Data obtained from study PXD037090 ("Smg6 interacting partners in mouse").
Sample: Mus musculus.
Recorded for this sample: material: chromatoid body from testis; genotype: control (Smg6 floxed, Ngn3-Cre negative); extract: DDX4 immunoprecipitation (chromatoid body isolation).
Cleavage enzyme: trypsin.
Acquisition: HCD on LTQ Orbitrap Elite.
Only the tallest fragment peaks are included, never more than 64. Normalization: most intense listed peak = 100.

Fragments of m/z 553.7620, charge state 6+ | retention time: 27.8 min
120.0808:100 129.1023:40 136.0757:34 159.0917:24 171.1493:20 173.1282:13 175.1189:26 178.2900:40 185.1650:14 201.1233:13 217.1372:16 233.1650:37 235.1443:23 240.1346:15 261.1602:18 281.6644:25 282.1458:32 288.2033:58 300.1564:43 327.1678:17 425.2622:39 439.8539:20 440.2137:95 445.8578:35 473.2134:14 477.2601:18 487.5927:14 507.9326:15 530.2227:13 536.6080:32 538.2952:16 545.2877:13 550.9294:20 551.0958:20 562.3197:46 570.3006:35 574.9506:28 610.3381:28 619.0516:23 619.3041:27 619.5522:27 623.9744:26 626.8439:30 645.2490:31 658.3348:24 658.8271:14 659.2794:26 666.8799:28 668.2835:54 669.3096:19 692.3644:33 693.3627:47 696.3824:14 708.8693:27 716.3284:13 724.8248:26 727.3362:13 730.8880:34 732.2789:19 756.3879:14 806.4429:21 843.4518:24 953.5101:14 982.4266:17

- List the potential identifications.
  ERDEDSLHHTDLFDSHMLWFLMHHLR
Posterior probability: 0.99

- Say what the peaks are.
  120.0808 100 immonium F
129.1023 40 ?
136.0757 34 ?
159.0917 24 immonium W
171.1493 20 ?
173.1282 13 internal-SL-CO
175.1189 26 y1+
178.2900 40 ?
185.1650 14 ?
201.1233 13 internal-SL
217.1372 16 ?
233.1650 37 internal-LF-CO
235.1443 23 ?
240.1346 15 ?
261.1602 18 internal-LF
281.6644 25 y4++
282.1458 32 ?
288.2033 58 y2+
300.1564 43 ?
327.1678 17 ?
425.2622 39 y3+
439.8539 20 ?
440.2137 95 ?
445.8578 35 b11+++
473.2134 14 ?
477.2601 18 y7++
487.5927 14 ?
507.9326 15 ?
530.2227 13 b4+
536.6080 32 y12+++
538.2952 16 ?
545.2877 13 ?
550.9294 20 prec-NH3^6
551.0958 20 prec-NH3^6 iso1
562.3197 46 y4+
570.3006 35 y8++
574.9506 28 y13+++
610.3381 28 ?
619.0516 23 ?
619.3041 27 ?
619.5522 27 ?
623.9744 26 y14+++
626.8439 30 y9++
645.2490 31 b5+
658.3348 24 ?
658.8271 14 ?
659.2794 26 b11-H2O++
666.8799 28 ?
668.2835 54 b11++
669.3096 19 ?
692.3644 33 y10++
693.3627 47 y5+
696.3824 14 ?
708.8693 27 ?
716.3284 13 ?
724.8248 26 b12++
727.3362 13 ?
730.8880 34 ?
732.2789 19 b6+
756.3879 14 ?
806.4429 21 y6+
843.4518 24 ?
953.5101 14 y7+
982.4266 17 b8+

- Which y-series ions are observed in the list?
  y1, y2, y3, y4, y5, y6, y7, y8, y9, y10, y12, y13 and y14.